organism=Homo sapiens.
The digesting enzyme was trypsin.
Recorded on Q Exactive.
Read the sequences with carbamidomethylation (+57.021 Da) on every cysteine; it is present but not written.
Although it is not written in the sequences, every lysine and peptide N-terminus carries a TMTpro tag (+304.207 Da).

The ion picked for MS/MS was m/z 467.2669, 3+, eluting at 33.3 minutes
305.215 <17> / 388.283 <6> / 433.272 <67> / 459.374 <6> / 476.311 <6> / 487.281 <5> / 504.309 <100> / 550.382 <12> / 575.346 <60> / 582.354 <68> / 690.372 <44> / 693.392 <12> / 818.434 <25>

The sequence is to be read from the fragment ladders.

The precursor ion (m/z 467.2669, charge 3+) has a neutral mass of 1398.779 Da.

b ladder as read from the N-terminus, with a proton (1.007) as the base:
b1 433.272: +432.265 = Q with the terminal +304.21
b2 504.309: +71.037 = A
b3 575.346: +71.037 = A
b4 690.372: +115.026 = D
b5 818.434: +128.062 = Q
What is left from the last b ion to MH+ less water: 563.34 = a gap consistent with K(+304.21) + M

Putting the steps together: QAADQ[563.34]. This is not a full sequence.

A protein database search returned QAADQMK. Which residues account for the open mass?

The gap of 563.34 is MK[+304.2071], calculated 563.343.
Its calculated mass is 1398.779 Da, and the precursor gives 1398.779.

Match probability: 99%
Fragment matches:
582.354	y2
433.272	b1
504.309	b2
575.346	b3
690.372	b4
818.434	b5
693.392	y3-NH3
487.281	b2-NH3
476.311	a2
305.215	whole tag